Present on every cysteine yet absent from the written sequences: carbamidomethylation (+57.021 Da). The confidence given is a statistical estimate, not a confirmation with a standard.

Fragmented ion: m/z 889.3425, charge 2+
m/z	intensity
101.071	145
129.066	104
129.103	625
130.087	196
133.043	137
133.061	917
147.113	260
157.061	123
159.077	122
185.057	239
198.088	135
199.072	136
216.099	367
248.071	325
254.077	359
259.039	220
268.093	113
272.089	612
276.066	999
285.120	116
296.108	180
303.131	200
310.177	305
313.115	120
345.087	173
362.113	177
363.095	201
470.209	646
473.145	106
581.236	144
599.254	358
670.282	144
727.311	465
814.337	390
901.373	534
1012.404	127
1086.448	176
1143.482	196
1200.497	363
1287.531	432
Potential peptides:
  DCSQSGGGQSSGAECYK 0.99
Modified residues: only the fixed ones; Bonds covered: 14 of 16; Measured neutral mass: 1776.670 Da
Ions assigned: 101.07: imm Q; 129.07: int GA; 129.10: y1-H2O; 130.09: y1-NH3; 133.04: imm C(cam); 147.11: y1; 198.09: int SQ-H2O; 216.10: int SQ; 248.07: a2; 276.07: b2; 285.12: int SQS-H2O; 303.13: int SQS; 310.18: y2; 345.09: b3-H2O; 363.10: b3; 470.21: y3; 473.15: b4-H2O; 581.24: y4-H2O; 599.25: y4; 670.28: y5; 727.31: y6; 814.34: y7; 901.37: y8; 1012.40: y9-NH3; 1086.45: y10; 1143.48: y11; 1200.50: y12; 1287.53: y13

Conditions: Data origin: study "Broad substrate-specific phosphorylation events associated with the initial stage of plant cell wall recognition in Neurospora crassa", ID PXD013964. Material from Neurospora crassa was analysed. Experimental condition: strain: FGSC 2489; genotype: wild type; medium: Vogel's salts, pre-grown on 2% sucrose; treatment: D-xylose; dose: 2 mM; time: 2 minute. For digestion, trypsin was used. Instrument: Q Exactive.